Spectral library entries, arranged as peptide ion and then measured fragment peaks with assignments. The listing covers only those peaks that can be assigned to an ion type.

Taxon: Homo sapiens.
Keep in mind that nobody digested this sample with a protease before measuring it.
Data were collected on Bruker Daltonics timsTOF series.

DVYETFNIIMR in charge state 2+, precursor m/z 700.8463
265.114,37 [int(YE-CO)]
293.108,92 [int(YE)]
306.153,42 [y2]
378.161,107 [b3]
394.157,74 [int(YET)]
419.239,123 [y3]
439.240,23 [y7-NH3(2+)]
479.206,26 [a4]
507.206,69 [b4]
532.325,121 [y4]
590.236,32 [b5-H2O]
608.258,46 [b5]
646.365,325 [y5]
793.434,558 [y6]
877.459,24 [y7-NH3]
894.481,1000 [y7]
982.461,36 [b8]
1005.511,85 [y8-H2O]
1023.527,675 [y8]
1168.560,173 [y9-H2O]
1186.587,599 [y9]
Confidence: 99%

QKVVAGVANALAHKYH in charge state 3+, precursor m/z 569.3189
319.137,166 [y2]
337.193,271 [int(AHK)]
356.225,216 [b3]
447.231,242 [y3]
565.337,322 [b6-H2O]
583.346,236 [b6]
584.292,824 [y4]
655.325,878 [y5]
665.401,443 [b7-NH3]
682.408,193 [b7]
736.434,244 [b8-NH3]
753.445,442 [b8]
768.409,639 [y6]
839.447,741 [y7]
850.486,282 [b9-NH3]
953.489,702 [y8]
1007.511,181 [y9-NH3]
1024.530,689 [y9]
1180.635,890 [y11]
1234.638,305 [y12-NH3]
1251.660,1000 [y12]
Confidence: 99%